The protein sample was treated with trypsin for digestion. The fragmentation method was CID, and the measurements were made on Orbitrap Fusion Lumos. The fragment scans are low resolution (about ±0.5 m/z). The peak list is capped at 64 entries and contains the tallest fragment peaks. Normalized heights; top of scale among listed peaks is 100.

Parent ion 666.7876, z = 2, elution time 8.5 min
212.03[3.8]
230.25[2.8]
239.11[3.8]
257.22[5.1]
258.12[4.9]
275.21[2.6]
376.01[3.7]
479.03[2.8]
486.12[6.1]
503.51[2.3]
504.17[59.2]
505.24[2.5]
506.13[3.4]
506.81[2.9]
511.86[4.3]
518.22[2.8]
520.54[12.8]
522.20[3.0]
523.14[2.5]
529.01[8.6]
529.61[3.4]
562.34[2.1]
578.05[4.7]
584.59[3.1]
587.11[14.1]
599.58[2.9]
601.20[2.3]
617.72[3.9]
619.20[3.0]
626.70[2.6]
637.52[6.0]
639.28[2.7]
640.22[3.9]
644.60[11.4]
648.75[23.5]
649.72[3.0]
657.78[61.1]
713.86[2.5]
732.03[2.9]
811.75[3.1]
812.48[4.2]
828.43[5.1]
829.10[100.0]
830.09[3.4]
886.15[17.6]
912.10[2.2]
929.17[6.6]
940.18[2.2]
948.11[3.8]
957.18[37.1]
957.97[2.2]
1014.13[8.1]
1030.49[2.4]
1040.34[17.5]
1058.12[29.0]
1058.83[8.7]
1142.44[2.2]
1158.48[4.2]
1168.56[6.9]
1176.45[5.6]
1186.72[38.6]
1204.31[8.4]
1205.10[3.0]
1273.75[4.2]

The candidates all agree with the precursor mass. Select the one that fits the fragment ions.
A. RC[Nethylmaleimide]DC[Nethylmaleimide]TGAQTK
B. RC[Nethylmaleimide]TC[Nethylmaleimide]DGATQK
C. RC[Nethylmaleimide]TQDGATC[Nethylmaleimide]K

B, i.e. RC[Nethylmaleimide]TC[Nethylmaleimide]DGATQK. How many b and y ions match? 9 for A, 15 for B and 5 for C.

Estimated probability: 99%
Interpreted peaks: y2 = 275.21, y3 = 376.01, y5 = 504.17, y5 M+1 = 505.24, y6-H2O = 601.20, y6 = 619.20, p-H2O++ = 657.78, b5 = 829.10, b5 M+1 = 830.09, b6 = 886.15, b7-NH3 = 940.18, b7 = 957.18, b8-H2O = 1040.34, b8 = 1058.12, y9 = 1176.45